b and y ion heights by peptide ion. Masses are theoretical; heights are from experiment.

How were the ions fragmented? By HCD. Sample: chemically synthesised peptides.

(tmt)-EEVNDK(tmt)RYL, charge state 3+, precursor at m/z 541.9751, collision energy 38
132.102 2 y1
295.165 5 y2
359.213 9 b1
404.766 100 y4^2+
451.266 2 y3
462.279 2 y5^2+
488.255 19 b2
519.301 1 y6^2+
568.835 6 y7^2+
587.324 13 b3
633.356 4 y8^2+
701.367 2 b4
816.394 21 b5

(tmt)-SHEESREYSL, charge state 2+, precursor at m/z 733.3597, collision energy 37
132.102 11 y1
219.134 43 y2
317.202 74 b1
400.193 15 b5^2+
454.261 36 b2
478.243 74 b6^2+
542.765 28 b7^2+
583.304 60 b3
667.812 55 b9^2+
712.346 89 b4
754.373 100 y6
883.416 36 y7
1012.458 34 y8
1149.517 45 y9

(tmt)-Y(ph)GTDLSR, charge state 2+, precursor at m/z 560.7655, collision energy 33
175.119 44 y1
262.151 13 y2
375.235 100 y3
473.200 3 b1
490.262 4 y4
530.221 2 b2
631.269 4 b3
746.296 97 b4
859.380 20 b5
946.412 10 b6

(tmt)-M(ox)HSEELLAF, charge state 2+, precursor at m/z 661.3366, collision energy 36
166.086 9 y1
237.123 5 y2
365.673 21 b4^2+
377.206 3 b1
430.195 100 b5^2+
473.237 4 y8^2+
486.737 22 b6^2+
514.265 9 b2
601.297 4 b3
730.339 5 b4
859.382 19 b5
945.468 1 y8
972.466 7 b6

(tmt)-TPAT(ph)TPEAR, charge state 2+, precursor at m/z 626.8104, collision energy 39
175.119 51 y1
246.156 100 y2
331.218 97 b1
472.251 27 y4
499.308 7 b3
573.299 22 y5

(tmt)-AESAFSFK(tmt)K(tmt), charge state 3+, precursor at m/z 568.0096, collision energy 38
301.207 69 b1
367.270 18 y2^2+
376.276 100 y1
430.250 76 b2
440.805 28 y3^2+
484.321 53 y4^2+
517.282 37 b3
557.855 39 y5^2+
588.319 65 b4
593.373 41 y6^2+
636.889 83 y7^2+
663.877 41 b8^2+
701.411 73 y8^2+
733.534 21 y2
735.387 41 b5
822.419 19 b6
880.602 10 y3
967.634 19 y4
969.488 10 b7
1114.703 13 y5
1185.740 4 y6

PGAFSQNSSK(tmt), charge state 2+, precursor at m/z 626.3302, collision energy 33
155.081 38 b2
226.119 91 b3
373.187 32 b4
376.276 50 y1
460.219 16 b5
463.308 44 y2
550.340 71 y3
664.383 100 y4
792.441 45 y5
879.473 81 y6
1026.542 17 y7
1154.600 16 y9

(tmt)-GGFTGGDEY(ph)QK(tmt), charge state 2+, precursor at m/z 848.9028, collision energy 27
287.192 21 b1
344.213 20 b2
376.276 58 y1
491.282 39 b3
504.334 14 y2
592.329 34 b4
649.351 18 b5
706.372 10 b6
747.364 23 y3
821.399 100 b7
876.407 52 y4
950.442 22 b8
991.434 14 y5
1048.455 10 y6
1105.476 26 y7
1206.524 15 y8
1321.530 6 b10

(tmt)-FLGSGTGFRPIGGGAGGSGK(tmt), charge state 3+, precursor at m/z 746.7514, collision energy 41
376.276 23 y1
377.239 100 b1
433.297 24 y2
490.323 37 b2
520.329 14 y3
543.809 5 y11^2+
547.344 22 b3
576.822 12 b9^2+
577.351 17 y4
621.859 3 y12^2+
625.348 1 b10^2+
634.376 48 b4
691.398 16 b5
695.394 2 y13^2+
705.409 10 y6
710.401 1 b12^2+
723.904 5 y14^2+
738.912 1 b13^2+
762.431 12 y7
767.422 2 b14^2+
774.428 4 y15^2+
792.445 16 b6
802.941 6 y16^2+
819.452 14 y8
831.452 6 b16^2+
846.455 6 y17^2+
849.467 27 b7
859.962 2 b17^2+
874.966 20 y18^2+
876.474 44 y9
903.478 2 b18^2+
931.508 21 y19^2+
931.989 15 b19^2+
989.558 8 y10
996.535 13 b8
1086.610 31 y11
1152.636 1 b9
1446.802 1 y14
1748.924 1 y18

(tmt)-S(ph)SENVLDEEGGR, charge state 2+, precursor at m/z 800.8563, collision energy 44
175.119 57 y1
232.140 8 y2
289.162 78 y3
397.169 8 b1
418.204 46 y4
547.247 100 y5
662.274 13 y6
727.286 13 b4
775.358 13 y7
826.355 5 b5
874.427 8 y8
988.469 12 y9
1117.512 3 y10
1204.544 5 y11

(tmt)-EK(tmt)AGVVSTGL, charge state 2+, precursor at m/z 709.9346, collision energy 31
132.102 2 y1
189.123 10 y2
290.171 9 y3
359.213 6 b1
377.203 5 y4
472.302 60 b5^2+
476.271 3 y5
521.837 100 b6^2+
565.353 80 b7^2+
615.877 59 b8^2+
644.387 52 b9^2+
716.471 4 b2
787.508 3 b3
844.529 3 b4
943.598 12 b5
1042.666 12 b6
1060.656 3 y9
1129.698 5 b7

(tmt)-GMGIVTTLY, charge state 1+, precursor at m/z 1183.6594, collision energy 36
287.192 17 b1
418.232 23 b2
475.254 82 b3
588.338 100 b4
687.406 53 b5
788.454 31 b6
889.501 18 b7
1002.586 5 b8

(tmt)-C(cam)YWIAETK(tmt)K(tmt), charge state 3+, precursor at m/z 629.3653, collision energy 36
367.270 16 y2^2+
376.276 100 y1
390.201 92 b1
417.794 80 y3^2+
482.316 33 y4^2+
517.834 72 y5^2+
553.264 75 b2
574.376 91 y6^2+
667.416 78 y7^2+
733.534 16 y2
739.344 83 b3
748.948 85 y8^2+
755.910 27 b8^2+
834.581 27 y3
852.428 54 b4
923.465 34 b5
963.624 32 y4
1034.661 77 y5
1052.507 45 b6
1147.745 26 y6
1333.824 9 y7

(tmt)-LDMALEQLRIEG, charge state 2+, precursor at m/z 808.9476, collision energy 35
343.254 72 b1
458.281 100 b2
474.267 10 y4
589.322 28 b3
650.368 71 b9^2+
660.359 55 b4
715.410 32 y6
771.432 56 b11^2+
773.443 57 b5
902.485 46 b6
957.536 17 y8
1028.573 21 y9
1030.544 29 b7
1143.628 12 b8
1159.614 64 y10
1274.641 31 y11